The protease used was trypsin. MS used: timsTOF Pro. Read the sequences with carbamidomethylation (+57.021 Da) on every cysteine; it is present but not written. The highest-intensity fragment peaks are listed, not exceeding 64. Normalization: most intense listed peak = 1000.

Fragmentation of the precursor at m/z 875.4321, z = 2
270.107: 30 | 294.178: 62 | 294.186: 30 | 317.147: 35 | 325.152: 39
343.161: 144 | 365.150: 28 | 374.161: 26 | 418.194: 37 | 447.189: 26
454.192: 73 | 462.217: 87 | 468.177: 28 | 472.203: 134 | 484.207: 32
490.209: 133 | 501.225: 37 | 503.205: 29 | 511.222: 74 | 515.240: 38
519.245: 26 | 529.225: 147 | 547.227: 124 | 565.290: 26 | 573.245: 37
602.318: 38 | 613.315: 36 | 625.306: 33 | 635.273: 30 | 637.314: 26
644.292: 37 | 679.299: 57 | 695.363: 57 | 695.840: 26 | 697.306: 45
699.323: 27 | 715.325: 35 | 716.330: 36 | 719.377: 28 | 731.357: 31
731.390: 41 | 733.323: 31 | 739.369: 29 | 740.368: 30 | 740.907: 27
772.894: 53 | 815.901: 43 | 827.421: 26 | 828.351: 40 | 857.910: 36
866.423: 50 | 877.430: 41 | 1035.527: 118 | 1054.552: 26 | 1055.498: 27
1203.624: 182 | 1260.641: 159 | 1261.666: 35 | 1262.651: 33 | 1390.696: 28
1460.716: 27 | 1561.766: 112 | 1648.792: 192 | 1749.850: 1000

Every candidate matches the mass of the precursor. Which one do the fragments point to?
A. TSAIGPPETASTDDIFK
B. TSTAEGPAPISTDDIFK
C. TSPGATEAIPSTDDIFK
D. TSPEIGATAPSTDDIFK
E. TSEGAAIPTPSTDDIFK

B

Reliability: 99%
Identified fragments:
  294.178 y(2) +FK
  637.314 y(5) +DDI
  1035.527 y(9)
  1203.624 y(11) +PA
  602.318 y(11)(2+)
  1260.641 y(12) +G
  1460.716 y(14) +AE
  1561.766 y(15) +T
  1648.792 y(16) +S
  490.209 b(5)
  547.227 b(6) +G
  644.292 b(7) +P
  715.325 b(8) +A
  815.901 y(16)-H2O(2+)
  343.161 b(4)-H2O
  472.203 b(5)-H2O
  529.225 b(6)-H2O
  697.306 b(8)-H2O
  462.217 a(5)
  866.423 p-H2O(2+)
  1749.850 p